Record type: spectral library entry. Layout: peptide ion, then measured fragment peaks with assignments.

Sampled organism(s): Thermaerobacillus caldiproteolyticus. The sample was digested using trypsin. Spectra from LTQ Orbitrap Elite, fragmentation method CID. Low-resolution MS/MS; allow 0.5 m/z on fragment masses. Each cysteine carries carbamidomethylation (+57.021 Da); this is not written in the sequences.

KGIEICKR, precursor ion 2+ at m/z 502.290
493.6  999 [p-H2O++]
484.3  527
258.1  502
875.5  430 [y7+]
276.1  348
227.1  266
438.3  259 [y7++]
415.3  252 [b7++]
829.4  228 [b7+]
730.4  219
199.2  203
485.3  201
175.1  198 [y1+]
299.2  198 [b3+]
492.5  198
467.3  190
705.4  184 [y5+]
389.4  179
876.5  169 [y7+ isotope]
576.4  168 [y4+]
583.4  160
483.3  154
240.1  137
731.5  137
356.2  128
446.2  123 [y3-NH3+]
830.4  121 [b7+ isotope]
759.4  114
463.2  102 [y3+]
466.3  97
494.5  92
173.1  87
385.4  84
584.5  83
272.1  82
410.0  80
328.4  72
706.5  72 [y5+ isotope]
818.6  72 [y6+]
246.1  71
416.1  69
214.3  67
375.2  58
479.9  58
222.1  55
327.2  52
450.7  51
365.6  50
556.3  50
577.4  50 [y4+ isotope]
812.4  47 [b7-NH3+]
456.7  46
428.5  41
741.6  39
158.0  39
563.5  38
867.1  38
831.6  37
411.2  36
791.6  35
468.3  35
374.2  34
147.1  33
271.2  33 [a3+]
Conf.: confident, 98%

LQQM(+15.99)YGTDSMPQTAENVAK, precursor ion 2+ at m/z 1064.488
957.5  999 [y9+]
958.5  646 [y9+ isotope]
1047.4  299
1028.6  294
1029.7  254
1046.5  222
1042.4  205
1020.5  196
959.5  191
1171.5  186 [b10+]
1099.6  184
1030.6  173
1449.7  169
1173.0  157
1448.7  147 [y14+]
943.9  145 [y17++]
1154.6  143 [b10-NH3+]
799.8  136
1450.8  128
1021.6  123
1153.4  120 [b10-H2O+]
1001.7  118
1033.4  118
1175.7  116 [y11+]
1464.7  112
1098.6  105
1024.5  100
1019.3  99
936.7  94
1176.8  94 [y11+ isotope]
1290.7  92 [y12+]
996.8  91
951.5  84
937.6  84
680.4  84 [b5+]
1100.7  83
1088.6  82 [y10+]
1291.7  81 [y12+ isotope]
1628.8  80
944.9  79
1000.6  79
800.5  78
1155.4  76 [b10-NH3+ isotope]
935.5  74 [b8-H2O+]
1048.6  72
1465.8  72
934.7  70
560.4  70 [y5+]
1089.5  69 [y10+ isotope]
1191.6  67
939.3  66
1759.7  66
732.5  65 [y7+]
1010.5  65
1627.6  65
912.2  64
1393.1  64
985.5  64
1391.6  64 [y13+]
857.2  63
940.6  63
431.4  62 [y4+]
631.2  61 [y6+]
1018.3  60
Conf.: confident, 99%

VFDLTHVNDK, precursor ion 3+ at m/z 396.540
471.4  999 [y8++]
545.0  722 [y9++]
219.1  190 [a2+]
247.1  93 [b2+]
368.2  62
645.4  59
385.2  58
325.2  52
386.8  48
388.0  48
413.9  47 [y7++]
372.9  46
606.4  44
120.0  43 [F immonium]
605.4  40
462.5  35
604.4  32
472.5  26
378.2  26
407.3  26
532.3  25
379.1  24
220.1  24
535.4  24
646.4  23
147.1  22 [y1+]
357.7  21
558.9  19
185.1  16
475.3  16
362.1  16
186.1  15
283.1  15
527.3  15
480.4  15
713.3  14
612.4  13
227.0  13
270.1  13
677.6  13
367.0  12
211.0  12
522.2  12
376.2  12
129.1  12
303.0  12
268.1  12
603.5  11
521.2  11
237.1  11
248.1  11
187.2  11
546.0  10
533.2  10
Conf.: confident, 99%